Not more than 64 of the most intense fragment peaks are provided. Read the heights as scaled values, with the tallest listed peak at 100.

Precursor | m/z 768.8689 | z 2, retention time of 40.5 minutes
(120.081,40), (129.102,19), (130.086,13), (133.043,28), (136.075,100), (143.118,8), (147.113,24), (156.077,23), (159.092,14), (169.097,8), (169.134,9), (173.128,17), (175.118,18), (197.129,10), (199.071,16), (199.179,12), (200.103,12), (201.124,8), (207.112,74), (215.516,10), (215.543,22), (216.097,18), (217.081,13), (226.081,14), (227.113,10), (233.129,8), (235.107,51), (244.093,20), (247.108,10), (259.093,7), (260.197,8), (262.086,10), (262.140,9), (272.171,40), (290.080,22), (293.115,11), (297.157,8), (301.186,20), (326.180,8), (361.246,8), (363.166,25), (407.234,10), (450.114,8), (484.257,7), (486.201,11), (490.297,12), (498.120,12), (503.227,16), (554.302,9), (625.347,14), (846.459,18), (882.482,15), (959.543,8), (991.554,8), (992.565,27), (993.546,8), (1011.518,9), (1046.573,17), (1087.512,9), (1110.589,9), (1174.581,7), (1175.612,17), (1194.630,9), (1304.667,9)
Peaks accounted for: imm F (120.08); y1-H2O (129.10); y1-NH3 (130.09); imm Y (136.08); y1 (147.11); a2 (207.11); b2 (235.11); y2 (260.20); b3 (363.17); y3 (407.23); y4 (554.30); y8 (882.48); y9 (1011.52); y10-CH4SO (1110.59); y10 (1174.58)
Proposed sequence: YAQYEGSIAFM[+15.9949]LK (prob. 0.90)
Modified residues: oxidation on M11
Calculated monoisotopic mass: 1535.7330 Da
Matched intensity: 38%
Bond coverage: 8 of 12
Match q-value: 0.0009
Measured neutral mass: 1535.723 Da
Residues the ladder does not order: Y1-A2, G6-A9

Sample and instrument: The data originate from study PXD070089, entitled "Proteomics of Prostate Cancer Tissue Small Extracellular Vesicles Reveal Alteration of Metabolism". Species sampled: Mus musculus. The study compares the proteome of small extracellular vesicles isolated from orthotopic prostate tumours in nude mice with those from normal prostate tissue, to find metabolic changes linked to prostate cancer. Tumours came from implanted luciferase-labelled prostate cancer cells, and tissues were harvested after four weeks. Conditions of this sample: material: prostate tissue small extracellular vesicles; extract: ultracentrifugation with iodixanol density cushion. Proteins were subjected to digestion with trypsin. Run on Q Exactive HF, fragmented with HCD.